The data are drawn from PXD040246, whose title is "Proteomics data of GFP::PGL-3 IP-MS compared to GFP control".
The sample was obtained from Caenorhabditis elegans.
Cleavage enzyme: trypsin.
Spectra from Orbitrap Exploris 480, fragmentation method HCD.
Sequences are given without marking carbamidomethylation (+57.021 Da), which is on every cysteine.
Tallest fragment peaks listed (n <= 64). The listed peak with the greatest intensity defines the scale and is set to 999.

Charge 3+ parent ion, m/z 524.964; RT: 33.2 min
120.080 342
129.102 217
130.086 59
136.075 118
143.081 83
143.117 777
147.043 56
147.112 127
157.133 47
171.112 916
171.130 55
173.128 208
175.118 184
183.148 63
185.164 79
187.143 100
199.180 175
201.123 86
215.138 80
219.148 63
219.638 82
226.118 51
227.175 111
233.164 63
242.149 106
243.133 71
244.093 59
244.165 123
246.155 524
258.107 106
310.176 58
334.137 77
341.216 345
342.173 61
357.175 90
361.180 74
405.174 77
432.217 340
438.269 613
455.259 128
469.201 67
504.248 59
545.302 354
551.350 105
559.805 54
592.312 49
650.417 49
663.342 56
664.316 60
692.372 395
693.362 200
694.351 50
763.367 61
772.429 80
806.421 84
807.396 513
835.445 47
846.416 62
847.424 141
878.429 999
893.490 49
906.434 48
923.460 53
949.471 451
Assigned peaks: y1 147.112, y2 244.165, y3++ 171.112, y4 438.269, y4++ 219.638, y5 551.350, y6 650.417, y10++ 559.805, b2 227.175, b3 341.216, b4 455.259, b8 923.460, y1-H2O 129.102, y1-NH3 130.086, b6-NH3 663.342, b8-NH3 906.434, a2 199.180, internal INN 342.173, internal PQNE 469.201
Peptide call: LINNPQNEVLPPPK
Probability correct: 0.99
Could also be: none found
Mods: none; Formula: C71H117N19O21; Theoretical neutral mass: 1571.8671 Da; Explained intensity: 31%; Cleavages seen: 9 of 13; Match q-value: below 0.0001; Protein's organism: Caenorhabditis elegans; Neutral mass: 1571.870 Da; Order not fixed by the main ion series: P5-E8